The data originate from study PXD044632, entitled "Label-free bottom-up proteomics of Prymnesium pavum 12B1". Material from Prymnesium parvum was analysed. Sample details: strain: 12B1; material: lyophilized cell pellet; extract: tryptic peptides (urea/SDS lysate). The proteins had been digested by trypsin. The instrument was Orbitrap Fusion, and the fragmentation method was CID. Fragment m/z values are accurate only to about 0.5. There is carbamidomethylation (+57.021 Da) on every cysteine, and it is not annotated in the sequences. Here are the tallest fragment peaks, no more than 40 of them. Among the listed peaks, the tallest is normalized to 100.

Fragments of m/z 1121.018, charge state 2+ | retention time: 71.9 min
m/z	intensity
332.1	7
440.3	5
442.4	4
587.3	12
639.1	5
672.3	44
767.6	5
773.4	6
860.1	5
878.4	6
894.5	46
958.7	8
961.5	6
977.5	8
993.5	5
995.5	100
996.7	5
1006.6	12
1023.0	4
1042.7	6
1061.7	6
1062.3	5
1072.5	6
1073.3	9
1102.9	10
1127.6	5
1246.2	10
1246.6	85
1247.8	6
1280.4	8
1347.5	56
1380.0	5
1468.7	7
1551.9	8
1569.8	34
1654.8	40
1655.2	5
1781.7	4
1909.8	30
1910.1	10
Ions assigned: 332.1 [y3], 672.3 [y6], 773.4 [y7], 961.5 [y9], 1062.3 [y10], 1246.6 [y12], 1347.5 [y13], 1654.8 [y16], 587.3 [b6], 894.5 [b9], 995.5 [b10], 1280.4 [b13], 1468.7 [b15], 1569.8 [b16], 1781.7 [b18], 1909.8 [b19], 440.3 [b5-H2O], 977.5 [b10-H2O], 1551.9 [b16-H2O]
Proposed peptides: {"LASGEEPPLTPSTSTTPDQPSE": "90%"}
Molecular formula: C94H149N23O40 | Intensity explained: 79% | Bonds covered: 9 of 21 | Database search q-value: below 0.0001 | Source protein: YdbS-like PH domain-containing protein (AB1Y20_014949, A0AB34JZX6) | Species: Prymnesium parvum | Precursor neutral mass: 2240.021 Da